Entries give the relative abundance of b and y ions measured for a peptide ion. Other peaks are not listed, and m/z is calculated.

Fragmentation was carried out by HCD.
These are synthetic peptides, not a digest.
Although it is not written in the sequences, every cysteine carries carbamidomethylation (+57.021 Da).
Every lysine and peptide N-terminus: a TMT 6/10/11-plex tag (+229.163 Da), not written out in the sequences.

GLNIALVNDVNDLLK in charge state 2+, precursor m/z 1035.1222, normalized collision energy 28
376.276 100 y1
400.276 25 b2
489.360 50 y2
514.319 50 b3
602.444 100 y3
627.403 75 b4
698.440 100 b5
811.524 100 b6
831.514 25 y5
910.592 100 b7
930.582 75 y6
1045.609 25 y7
1139.662 75 b9
1159.652 100 y8
1258.720 75 y9
1371.804 50 y10
1442.842 75 y11
1467.800 75 b12
1693.969 25 b14

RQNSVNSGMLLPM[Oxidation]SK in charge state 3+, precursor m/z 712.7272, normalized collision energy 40
314.690 1 b3++
354.202 17 y4++
358.206 5 b4++
376.276 19 y1
386.271 4 b1
407.740 4 b5++
463.308 41 y2
464.762 17 b6++
508.278 19 b7++
536.788 100 b8++
602.309 49 b9++
610.343 10 y3
628.373 2 b3
658.851 13 b10++
707.396 18 y4
715.405 3 b4
814.473 3 b5
820.480 1 y5
928.516 4 b6
1015.548 2 b7
1072.570 22 b8
1203.610 15 b9
1316.694 5 b10

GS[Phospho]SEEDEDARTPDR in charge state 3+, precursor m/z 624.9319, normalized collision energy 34
175.119 45 y1
287.192 3 b1
322.677 1 y5++
358.196 100 y6++
387.199 7 y3
415.709 8 y7++
454.190 2 b2
480.231 32 y8++
488.246 8 y4
537.744 8 y9++
602.265 7 y10++
666.787 1 y11++
670.265 5 b4
693.275 2 b10++
710.303 12 y12++
799.307 4 b5
849.838 12 b13++
914.334 6 b6
1158.404 9 b8

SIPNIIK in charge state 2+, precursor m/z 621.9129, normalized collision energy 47
317.202 100 b1
376.276 35 y1
430.286 29 b2
489.360 19 y2
602.444 6 y3
641.382 12 b4
716.487 5 y4
754.466 3 b5
813.540 15 y5

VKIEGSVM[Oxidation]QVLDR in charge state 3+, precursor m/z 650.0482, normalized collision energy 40
175.119 100 y1
290.146 4 y2
329.239 20 b1
343.752 20 b2++
400.294 13 b3++
403.230 7 y3
464.815 25 b4++
493.326 12 b5++
502.298 7 y4
536.842 43 b6++
586.376 37 b7++
630.357 9 y5
659.894 9 b8++
686.497 4 b2
723.923 4 b9++
928.623 3 b4
985.645 5 b5
1072.677 6 b6
1171.745 3 b7

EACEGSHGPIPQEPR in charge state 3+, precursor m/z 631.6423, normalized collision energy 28
175.119 3 y1
272.172 88 y2
313.666 7 y5++
359.213 3 b1
401.214 3 y3
430.250 3 b2
447.246 4 y8++
500.721 49 b7++
515.775 20 y9++
529.232 81 b8++
559.291 2 y10++
577.759 4 b9++
587.802 13 y11++
590.281 4 b3
626.326 100 y5
634.301 55 b10++
719.323 12 b4
739.410 3 y6
746.856 4 b12++
776.345 8 b5
811.378 35 b13++
836.462 39 y7
863.377 27 b6
893.484 42 y8
1000.436 4 b7
1057.457 3 b8

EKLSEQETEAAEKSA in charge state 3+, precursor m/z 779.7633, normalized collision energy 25
523.318 33 b5++
587.348 33 b6++
651.869 67 b7++
702.393 33 b8++
734.425 33 y5
766.914 100 b9++
802.433 100 b10++
805.462 33 y6
837.951 67 b11++
902.472 33 b12++

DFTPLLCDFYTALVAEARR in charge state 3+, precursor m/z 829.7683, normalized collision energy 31
175.119 40 y1
201.632 14 y3++
301.672 3 y5++
331.220 2 y2
345.197 22 b1
351.206 4 y6++
402.257 16 y3
407.748 4 y7++
443.267 5 y8++
492.266 12 b2
493.791 10 y9++
531.300 4 y4
575.322 10 y10++
593.313 52 b3
602.337 16 y5
648.857 100 y11++
701.405 12 y6
706.370 8 y12++
786.385 7 y13++
803.450 48 b5
814.489 11 y7
842.927 5 y14++
885.526 9 y8
899.469 1 y15++
916.534 47 b6
947.996 38 y16++
986.574 16 y9
998.520 13 y17++
1072.054 29 y18++
1076.565 9 b7
1149.637 7 y10
1157.093 33 b18++
1191.592 60 b8
1296.706 4 y11
1338.660 14 b9
1411.733 3 y12
1501.724 3 b10
1571.763 2 y13
1673.808 2 b12

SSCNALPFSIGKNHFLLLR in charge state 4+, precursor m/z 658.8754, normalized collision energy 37
175.119 13 y1
288.203 3 y2
317.202 2 b1
401.287 3 y3
404.234 9 b2
480.640 1 y10+++
509.650 4 y11+++
514.371 3 y4
558.673 2 y12+++
564.265 18 b3
591.024 16 y13+++
635.403 3 y8++
661.440 6 y5
663.914 16 y9++
678.308 53 b4
720.456 7 y10++
749.345 63 b5
763.972 23 y11++
798.498 3 y6
837.506 13 y12++
862.429 14 b6
886.033 100 y13++
912.541 3 y7
942.575 3 y14++
1326.821 1 y9